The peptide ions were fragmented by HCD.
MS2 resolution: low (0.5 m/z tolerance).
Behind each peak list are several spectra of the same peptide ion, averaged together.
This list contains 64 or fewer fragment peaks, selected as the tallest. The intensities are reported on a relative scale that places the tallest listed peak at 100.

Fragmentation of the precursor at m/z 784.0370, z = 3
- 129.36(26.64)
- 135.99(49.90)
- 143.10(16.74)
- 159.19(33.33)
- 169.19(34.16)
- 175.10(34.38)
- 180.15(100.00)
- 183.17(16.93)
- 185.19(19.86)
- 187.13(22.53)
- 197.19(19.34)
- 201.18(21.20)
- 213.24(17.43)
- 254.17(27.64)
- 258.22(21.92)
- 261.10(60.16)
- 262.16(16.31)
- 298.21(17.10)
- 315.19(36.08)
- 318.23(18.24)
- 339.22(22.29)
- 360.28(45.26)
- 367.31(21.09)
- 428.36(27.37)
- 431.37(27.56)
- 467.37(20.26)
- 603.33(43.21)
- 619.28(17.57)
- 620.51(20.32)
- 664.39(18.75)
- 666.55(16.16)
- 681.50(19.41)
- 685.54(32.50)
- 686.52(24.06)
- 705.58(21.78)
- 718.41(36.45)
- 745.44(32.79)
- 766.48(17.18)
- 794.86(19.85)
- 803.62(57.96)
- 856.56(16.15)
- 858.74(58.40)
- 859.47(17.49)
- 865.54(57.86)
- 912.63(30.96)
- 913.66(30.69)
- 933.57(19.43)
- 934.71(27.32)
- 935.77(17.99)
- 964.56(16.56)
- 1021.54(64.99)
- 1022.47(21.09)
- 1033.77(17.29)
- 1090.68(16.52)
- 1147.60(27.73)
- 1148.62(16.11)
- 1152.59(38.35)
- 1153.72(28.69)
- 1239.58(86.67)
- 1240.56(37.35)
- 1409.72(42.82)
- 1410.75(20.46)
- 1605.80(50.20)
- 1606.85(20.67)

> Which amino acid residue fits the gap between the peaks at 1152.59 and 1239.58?
Peak-to-peak difference 86.99; matches serine (S), residue mass 87.03.

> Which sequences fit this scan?
IM[+15.9949]VAWQPVGISMGVFDMC[+57.0215]HR - 99%

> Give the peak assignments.
159.19 imm(W), 175.10 y1, 261.10 b2, 360.28 b3, 431.37 b4, 603.33 y4, 620.51 y10^2, 664.39 y17^3, 705.58 y12^2, 718.41 y5, 745.44 b6, 803.62 y14^2, 865.54 y6 or b16-H2O^2, 964.56 y7, 1021.54 y8, 1022.47 y8 13C, 1152.59 y9, 1153.72 y9 13C, 1239.58 y10, 1240.56 y10 13C, 1409.72 y12, 1410.75 y12 13C, 1605.80 y14, 1606.85 y14 13C

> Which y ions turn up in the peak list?
y1, y4, y5, y7, y8, y9, y10, y12, y14 and y17.

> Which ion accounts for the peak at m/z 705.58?
m/z 705.58 = y12^2; the last 12 residues (GISMGVFDMCHR), charge 2+.